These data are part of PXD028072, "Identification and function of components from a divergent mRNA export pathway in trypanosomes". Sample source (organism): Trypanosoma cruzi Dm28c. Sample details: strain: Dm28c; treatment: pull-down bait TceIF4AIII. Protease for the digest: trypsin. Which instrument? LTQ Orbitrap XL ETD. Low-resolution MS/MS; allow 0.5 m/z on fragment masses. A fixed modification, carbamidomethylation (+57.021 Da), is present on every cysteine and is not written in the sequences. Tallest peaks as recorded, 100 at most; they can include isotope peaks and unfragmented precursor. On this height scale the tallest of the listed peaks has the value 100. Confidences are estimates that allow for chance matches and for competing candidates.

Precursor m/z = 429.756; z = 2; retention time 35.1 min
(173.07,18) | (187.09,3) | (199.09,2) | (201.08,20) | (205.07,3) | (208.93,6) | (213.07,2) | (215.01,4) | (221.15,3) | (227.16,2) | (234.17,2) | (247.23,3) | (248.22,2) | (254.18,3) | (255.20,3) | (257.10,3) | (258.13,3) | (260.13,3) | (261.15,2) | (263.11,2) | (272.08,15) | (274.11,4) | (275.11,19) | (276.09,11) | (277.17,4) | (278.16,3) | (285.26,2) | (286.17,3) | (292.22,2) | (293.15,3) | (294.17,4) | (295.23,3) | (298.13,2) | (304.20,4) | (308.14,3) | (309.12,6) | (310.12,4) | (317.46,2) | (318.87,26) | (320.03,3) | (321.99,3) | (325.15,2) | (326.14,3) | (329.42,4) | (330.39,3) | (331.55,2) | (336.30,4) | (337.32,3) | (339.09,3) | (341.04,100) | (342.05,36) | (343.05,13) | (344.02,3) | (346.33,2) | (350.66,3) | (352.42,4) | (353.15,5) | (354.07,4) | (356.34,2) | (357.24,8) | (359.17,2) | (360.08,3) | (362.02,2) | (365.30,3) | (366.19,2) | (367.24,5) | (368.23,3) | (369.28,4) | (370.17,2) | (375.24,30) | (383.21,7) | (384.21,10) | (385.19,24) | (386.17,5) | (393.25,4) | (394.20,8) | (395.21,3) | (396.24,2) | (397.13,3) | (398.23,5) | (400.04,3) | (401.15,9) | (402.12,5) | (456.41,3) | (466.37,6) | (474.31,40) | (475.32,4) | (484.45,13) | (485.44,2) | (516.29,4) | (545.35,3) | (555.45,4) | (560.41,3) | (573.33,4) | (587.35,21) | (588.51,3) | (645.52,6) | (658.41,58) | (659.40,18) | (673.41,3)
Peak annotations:
  658.41 y6
  474.31 y4
  375.24 y3
  385.19 b4
  587.35 y5
  201.08 b2
  173.07 a2
  659.40 y6 iso1
  272.08 b3
  484.45 b5
  386.17 b4 iso1
  367.24 b4-H2O
  555.45 b6
  304.20 y2
  475.32 y4 iso1
  254.18 b3-H2O
  588.51 y5 iso1
  485.44 b5 iso1
Potential peptides:
  SLALVAER: 0.98
Mods: none
Molecular formula: C37H67N11O12
Theoretical neutral mass: 857.4971 Da
Explained intensity: 38%
Bond coverage: 5 of 7
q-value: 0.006
Taxon: Trypanosoma cruzi
Measured neutral mass: 857.497 Da
Stretches of unproven order: S1-L2, E7-R8